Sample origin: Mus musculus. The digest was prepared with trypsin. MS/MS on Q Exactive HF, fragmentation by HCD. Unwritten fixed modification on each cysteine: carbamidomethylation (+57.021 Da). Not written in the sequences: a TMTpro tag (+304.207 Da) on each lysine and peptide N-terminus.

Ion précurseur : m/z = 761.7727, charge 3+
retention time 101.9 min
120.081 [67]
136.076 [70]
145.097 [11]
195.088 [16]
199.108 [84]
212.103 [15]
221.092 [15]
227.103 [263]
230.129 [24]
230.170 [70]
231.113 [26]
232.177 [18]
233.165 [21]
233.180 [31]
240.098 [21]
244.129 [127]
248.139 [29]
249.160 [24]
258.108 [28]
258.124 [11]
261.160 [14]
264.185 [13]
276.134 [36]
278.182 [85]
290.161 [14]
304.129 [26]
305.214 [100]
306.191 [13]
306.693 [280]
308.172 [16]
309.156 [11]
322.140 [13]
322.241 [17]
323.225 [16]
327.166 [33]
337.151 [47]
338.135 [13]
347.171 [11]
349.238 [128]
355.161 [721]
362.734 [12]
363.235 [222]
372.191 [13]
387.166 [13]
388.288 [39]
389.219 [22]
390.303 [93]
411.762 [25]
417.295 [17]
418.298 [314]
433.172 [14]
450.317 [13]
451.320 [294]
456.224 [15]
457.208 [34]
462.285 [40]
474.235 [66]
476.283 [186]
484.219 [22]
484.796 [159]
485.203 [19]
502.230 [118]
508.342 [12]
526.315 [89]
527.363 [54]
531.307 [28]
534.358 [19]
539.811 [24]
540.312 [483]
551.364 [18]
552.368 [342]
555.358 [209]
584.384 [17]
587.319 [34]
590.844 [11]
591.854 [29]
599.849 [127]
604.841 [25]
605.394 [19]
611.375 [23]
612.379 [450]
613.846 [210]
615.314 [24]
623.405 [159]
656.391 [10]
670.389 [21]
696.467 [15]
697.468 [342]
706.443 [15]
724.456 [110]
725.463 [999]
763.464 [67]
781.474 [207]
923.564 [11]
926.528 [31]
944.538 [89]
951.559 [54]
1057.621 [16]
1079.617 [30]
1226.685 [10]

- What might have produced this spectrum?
  LHGLPEQFLYGTATK (99%)

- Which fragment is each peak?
  y1 (451.320); y2 (552.368); y3 (623.405); y4 (724.456); y4^2 (362.734); y5 (781.474); y6 (944.538); y7 (1057.621); b1 (418.298); b2 (555.358); b2^2 (278.182); b3 (612.379); b3^2 (306.693); b4 (725.463); b4^2 (363.235); b5^2 (411.762); b6 (951.559); b6^2 (476.283); b7 (1079.617); b7^2 (540.312); b8 (1226.685); b8^2 (613.846); b9^2 (670.389); y2-H2O (534.358); y3-H2O (605.394); y4-H2O (706.443); y5-H2O (763.464); y6-H2O (926.528); b7-H2O^2 (531.307); b8-H2O^2 (604.841); a1 (390.303); a2 (527.363); a3 (584.384); a4 (697.468); a6 (923.564); int HG (195.088); int PE-CO (199.108); int YG (221.092); int PE (227.103); int FL-CO (233.165); int EQ-H2O (240.098); int QF-CO (248.139); int EQ (258.108); int FL (261.160); int QF (276.134); int YGT-H2O (304.129); int HGL (308.172); int YGT (322.140); int PEQ-H2O (337.151); int PEQ (355.161); int QFL (389.219); int PEQF (502.230); int PEQFL (615.314); imm(F) (120.081); imm(Y) (136.076); whole tag (305.214)

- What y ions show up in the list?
  y1, y2, y3, y4, y5, y6 and y7.

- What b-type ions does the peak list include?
  b1, b2, b3, b4, b5, b6, b7, b8 and b9.